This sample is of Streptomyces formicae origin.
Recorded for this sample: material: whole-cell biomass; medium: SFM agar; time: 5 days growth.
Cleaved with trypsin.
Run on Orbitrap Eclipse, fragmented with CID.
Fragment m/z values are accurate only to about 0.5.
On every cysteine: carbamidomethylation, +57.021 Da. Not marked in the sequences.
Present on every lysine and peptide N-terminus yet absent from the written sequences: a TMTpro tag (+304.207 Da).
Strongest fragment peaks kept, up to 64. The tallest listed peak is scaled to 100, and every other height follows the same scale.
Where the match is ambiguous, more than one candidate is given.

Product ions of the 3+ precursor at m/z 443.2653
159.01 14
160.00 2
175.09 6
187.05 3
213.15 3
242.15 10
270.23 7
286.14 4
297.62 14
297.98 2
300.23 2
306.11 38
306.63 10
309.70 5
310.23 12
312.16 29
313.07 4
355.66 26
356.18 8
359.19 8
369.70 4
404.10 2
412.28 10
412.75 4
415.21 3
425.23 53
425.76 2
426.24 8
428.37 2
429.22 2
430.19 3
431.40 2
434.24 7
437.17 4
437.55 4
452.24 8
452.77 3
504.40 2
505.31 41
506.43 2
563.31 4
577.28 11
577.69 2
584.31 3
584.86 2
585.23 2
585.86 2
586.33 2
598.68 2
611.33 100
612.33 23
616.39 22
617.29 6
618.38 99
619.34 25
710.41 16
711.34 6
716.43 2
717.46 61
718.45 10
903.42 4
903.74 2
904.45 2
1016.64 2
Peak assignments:
| m/z | ion |
|---|---|
| 175.09 | y1 |
| 312.16 | y2 |
| 425.23 | y3 |
| 213.15 | y3²⁺ |
| 611.33 | y4 |
| 306.11 | y4²⁺ |
| 710.41 | y5 |
| 355.66 | y5²⁺ |
| 412.28 | y6²⁺ |
| 505.31 | b2 |
| 618.38 | b3 |
| 717.46 | b4 |
| 359.19 | b4²⁺ |
| 903.42 | b5 |
| 452.24 | b5²⁺ |
| 1016.64 | b6 |
| 577.28 | b7²⁺ |
| 297.62 | y4-NH3²⁺ or y4-H2O²⁺ |
| 159.01 | imm(W) |
| 506.43 | b2 iso1 |
| 612.33 | y4 iso1 |
| 619.34 | b3 iso1 |
| 711.34 | y5 iso1 |
| 718.45 | b4 iso1 |
Suggested sequence: AEIVWLHR
Confidence: 99%
Molecular formula: C56[13C]7H99N15[15N]2O14 | Precursor error: +0.6 ppm | Explained intensity: 78% | Backbone bonds with an ion: 6 of 7 | From protein: Iron utilization protein (KY5_1423, A0A291Q3Y7) | Termini: one end was not made by the enzyme | Order not shown by the fragments: A1-E2